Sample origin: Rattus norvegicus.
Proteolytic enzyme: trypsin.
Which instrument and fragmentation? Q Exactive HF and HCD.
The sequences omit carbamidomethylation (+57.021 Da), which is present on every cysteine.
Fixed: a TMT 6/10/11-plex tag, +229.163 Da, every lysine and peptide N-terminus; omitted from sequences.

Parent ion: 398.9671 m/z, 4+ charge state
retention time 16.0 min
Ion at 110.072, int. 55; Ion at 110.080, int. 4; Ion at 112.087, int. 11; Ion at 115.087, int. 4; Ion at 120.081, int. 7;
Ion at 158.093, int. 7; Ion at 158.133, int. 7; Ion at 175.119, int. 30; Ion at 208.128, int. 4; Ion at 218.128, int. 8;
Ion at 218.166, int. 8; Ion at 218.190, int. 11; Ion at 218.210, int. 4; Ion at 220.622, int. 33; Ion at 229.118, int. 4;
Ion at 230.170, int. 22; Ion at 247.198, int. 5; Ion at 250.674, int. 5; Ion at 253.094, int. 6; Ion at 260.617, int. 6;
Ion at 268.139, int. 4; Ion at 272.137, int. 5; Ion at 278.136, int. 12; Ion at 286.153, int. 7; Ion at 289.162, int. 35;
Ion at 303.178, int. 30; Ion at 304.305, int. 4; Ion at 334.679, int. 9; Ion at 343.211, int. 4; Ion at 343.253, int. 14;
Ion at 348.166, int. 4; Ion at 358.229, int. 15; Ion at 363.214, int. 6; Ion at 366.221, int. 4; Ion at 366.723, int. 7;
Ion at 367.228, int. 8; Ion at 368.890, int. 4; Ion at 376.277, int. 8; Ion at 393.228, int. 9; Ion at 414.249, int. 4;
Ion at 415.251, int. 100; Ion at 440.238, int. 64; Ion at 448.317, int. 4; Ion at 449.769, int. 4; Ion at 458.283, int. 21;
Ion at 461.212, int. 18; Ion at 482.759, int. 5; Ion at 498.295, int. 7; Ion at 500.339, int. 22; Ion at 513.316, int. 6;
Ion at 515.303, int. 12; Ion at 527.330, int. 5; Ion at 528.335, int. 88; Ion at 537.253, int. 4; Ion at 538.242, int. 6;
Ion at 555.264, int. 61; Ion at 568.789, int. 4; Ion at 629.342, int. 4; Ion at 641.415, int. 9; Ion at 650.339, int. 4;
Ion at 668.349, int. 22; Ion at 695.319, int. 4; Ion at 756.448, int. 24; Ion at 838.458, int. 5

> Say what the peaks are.
110.07 imm H | 289.16 y2 | 175.12 y1 | 230.17 tag ion | 458.28 b2 | 461.21 y4 | 343.25 b1 | 515.30 b3 | 112.09 imm R-NH3 | 498.30 b7 2+ | 158.09 y1-NH3 | 482.76 y8 2+ | 272.14 y2-NH3 | 449.77 b6 2+ | 348.17 y6 2+ | 695.32 y6 | 629.34 b4

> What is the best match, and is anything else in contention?
1. LN[Deamidated]GNLRPHGDNR (prob. 0.99)

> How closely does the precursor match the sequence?
The calculated m/z is 398.9668, so the error is +0.7 ppm.

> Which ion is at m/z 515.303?
The peak at m/z 515.303 is assigned to b3, which represents the first 3 residues (LNG), charge 1+.

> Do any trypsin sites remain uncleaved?
There are none.

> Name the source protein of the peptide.
GATA zinc finger domain containing 2B (Gatad2b, A0A0G2JZR6), residues 84 to 95.